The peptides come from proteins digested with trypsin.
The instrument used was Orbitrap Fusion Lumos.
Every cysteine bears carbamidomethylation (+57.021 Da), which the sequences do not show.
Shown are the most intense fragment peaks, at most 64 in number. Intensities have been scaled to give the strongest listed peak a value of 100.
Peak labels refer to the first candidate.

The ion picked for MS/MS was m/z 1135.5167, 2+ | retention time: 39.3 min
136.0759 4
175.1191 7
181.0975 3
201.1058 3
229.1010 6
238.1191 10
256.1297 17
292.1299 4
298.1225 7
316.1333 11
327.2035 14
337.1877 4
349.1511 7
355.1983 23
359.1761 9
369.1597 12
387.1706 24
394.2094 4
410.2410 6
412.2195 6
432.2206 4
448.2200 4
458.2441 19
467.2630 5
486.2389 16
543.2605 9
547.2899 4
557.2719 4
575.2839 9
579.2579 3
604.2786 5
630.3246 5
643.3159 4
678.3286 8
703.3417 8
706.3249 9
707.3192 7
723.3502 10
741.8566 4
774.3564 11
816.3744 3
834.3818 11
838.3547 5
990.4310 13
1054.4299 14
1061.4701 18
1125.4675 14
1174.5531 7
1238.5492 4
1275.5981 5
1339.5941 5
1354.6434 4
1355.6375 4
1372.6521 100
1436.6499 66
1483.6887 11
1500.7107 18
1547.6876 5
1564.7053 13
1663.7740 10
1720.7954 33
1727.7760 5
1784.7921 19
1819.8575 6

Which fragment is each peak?
175.1191 y1 +R, 432.2206 y3 +QE, 579.2579 y4 +M[Oxidation], 707.3192 y6 +GA, 838.3547 y7 +M, 1054.4299 y9 +SE, 1125.4675 y10 +A, 1238.5492 y11 +L, 1339.5941 y12 +T, 1436.6499 y13 +P, 1564.7053 y14 +Q, 1727.7760 y15 +Y, 1784.7921 y16 +G, 229.1010 b2 +MP, 316.1333 b3 +S, 387.1706 b4 +A, 486.2389 b5 +V, 543.2605 b6 +G, 706.3249 b7 +Y, 834.3818 b8 +Q, 643.3159 y6-CH4SO, 774.3564 y7-CH4SO, 990.4310 y9-CH4SO, 1061.4701 y10-CH4SO, 1174.5531 y11-CH4SO, 1275.5981 y12-CH4SO, 1372.6521 y13-CH4SO, 1500.7107 y14-CH4SO, 1547.6876 y14-NH3, 1663.7740 y15-CH4SO, 1720.7954 y16-CH4SO, 1819.8575 y17-CH4SO, 298.1225 b3-H2O, 369.1597 b4-H2O, 816.3744 b8-H2O, 201.1058 a2, 359.1761 a4, 458.2441 a5, 678.3286 a7, 238.1191 internal PSA-H2O, 256.1297 internal PSA, 292.1299 internal YQ, 349.1511 internal GYQ, 355.1983 internal PSAV, 412.2195 internal PSAVG, 448.2200 internal VGYQ, 575.2839 internal PSAVGY, 136.0759 imm(Y)

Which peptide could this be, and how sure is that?
MPSAVGYQPTLASEMGAM[Oxidation]QER
P(correct): 99%

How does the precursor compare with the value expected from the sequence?
+0.5 ppm, based on a calculated m/z of 1135.5161.

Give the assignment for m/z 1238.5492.
m/z 1238.5492 is identified as y11, representing the last 11 residues (LASEMGAMQER), charge 1+.

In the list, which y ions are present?
y1, y3, y4, y6, y7, y9, y10, y11, y12, y13, y14, y15 and y16.

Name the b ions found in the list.
b2, b3, b4, b5, b6, b7 and b8.